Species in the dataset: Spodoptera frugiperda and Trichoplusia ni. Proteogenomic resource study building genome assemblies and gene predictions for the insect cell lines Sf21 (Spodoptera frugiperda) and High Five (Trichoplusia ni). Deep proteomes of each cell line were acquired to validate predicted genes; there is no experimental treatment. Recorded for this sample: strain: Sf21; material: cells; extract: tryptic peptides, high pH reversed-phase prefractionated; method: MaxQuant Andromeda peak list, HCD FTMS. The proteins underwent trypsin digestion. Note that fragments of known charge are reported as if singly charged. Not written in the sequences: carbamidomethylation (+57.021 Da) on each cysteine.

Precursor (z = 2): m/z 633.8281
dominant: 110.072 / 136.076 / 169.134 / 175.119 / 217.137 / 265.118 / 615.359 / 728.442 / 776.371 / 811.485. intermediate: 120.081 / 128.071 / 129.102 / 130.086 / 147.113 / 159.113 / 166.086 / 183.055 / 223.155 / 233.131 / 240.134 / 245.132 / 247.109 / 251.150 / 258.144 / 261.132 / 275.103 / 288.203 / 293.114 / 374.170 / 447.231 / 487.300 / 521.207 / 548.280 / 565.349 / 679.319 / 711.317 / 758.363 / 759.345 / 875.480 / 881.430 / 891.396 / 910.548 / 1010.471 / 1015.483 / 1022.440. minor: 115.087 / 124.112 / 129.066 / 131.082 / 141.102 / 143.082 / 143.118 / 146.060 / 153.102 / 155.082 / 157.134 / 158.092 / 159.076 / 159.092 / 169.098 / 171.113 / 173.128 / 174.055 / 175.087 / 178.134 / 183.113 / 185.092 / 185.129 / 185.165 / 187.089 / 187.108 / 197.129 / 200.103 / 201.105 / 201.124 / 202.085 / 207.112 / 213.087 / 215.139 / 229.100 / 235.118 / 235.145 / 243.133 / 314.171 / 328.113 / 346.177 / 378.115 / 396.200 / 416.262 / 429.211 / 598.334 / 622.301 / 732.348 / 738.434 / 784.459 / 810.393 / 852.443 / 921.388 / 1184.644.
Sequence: EYVM[Oxidation]LQAQLR, probability 0.99
Calculated monoisotopic mass: 1265.6438 Da | Backbone bonds with an ion: 8 of 9 | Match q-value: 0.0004 | Order not fixed by the main ion series: E1-Y2
Peak assignments: 175.119 (y1+) | 288.203 (y2+) | 416.262 (y3+) | 487.300 (y4+) | 615.359 (y5+) | 728.442 (y6+) | 875.480 (y7+) | 293.114 (b2+) | 158.092 (y1-NH3+) | 598.334 (y5-NH3+) | 811.485 (y7-CH4SO+) | 910.548 (y8-CH4SO+) | 275.103 (b2-H2O+) | 374.170 (b3-H2O+) | 521.207 (b4-H2O+) | 265.118 (a2+) | 136.076 (Imm-Y)